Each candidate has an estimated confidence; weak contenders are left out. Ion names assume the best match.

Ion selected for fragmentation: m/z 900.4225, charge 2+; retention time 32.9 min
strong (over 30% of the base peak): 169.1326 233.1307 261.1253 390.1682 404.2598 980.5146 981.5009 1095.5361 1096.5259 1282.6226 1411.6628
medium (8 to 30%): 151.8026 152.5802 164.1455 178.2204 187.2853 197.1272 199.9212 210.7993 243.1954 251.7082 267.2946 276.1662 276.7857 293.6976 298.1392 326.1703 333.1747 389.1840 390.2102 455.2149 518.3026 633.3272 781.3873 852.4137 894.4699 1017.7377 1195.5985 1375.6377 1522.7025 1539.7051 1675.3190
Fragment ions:
404.2598,y3 +TRK
781.3873,y6 +FDN[Deamidated]
894.4699,y7 +L
981.5009,y8 +S
1096.5259,y9 +D
1195.5985,y10 +V
1282.6226,y11 +S
1411.6628,y12 +E
1539.7051,y13 +Q
261.1253,b2 +M[Oxidation]L
389.1840,b3 +Q
1522.7025,y13-NH3
197.1272,b2-CH4SO
233.1307,a2
Candidate: M[Oxidation]LQESVDSLFDN[Deamidated]TRK (confidence 0.35); something else (confidence 0.65)
Precursor neutral mass: 1798.830 Da

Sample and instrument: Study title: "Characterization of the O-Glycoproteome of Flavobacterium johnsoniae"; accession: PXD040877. Organism: Flavobacterium johnsoniae UW101. Conditions of this sample: strain: UW101; material: soluble fraction; extract: SDS-PAGE gel bands, trypsin digest. Proteins were digested with trypsin. Run on Orbitrap Fusion Lumos.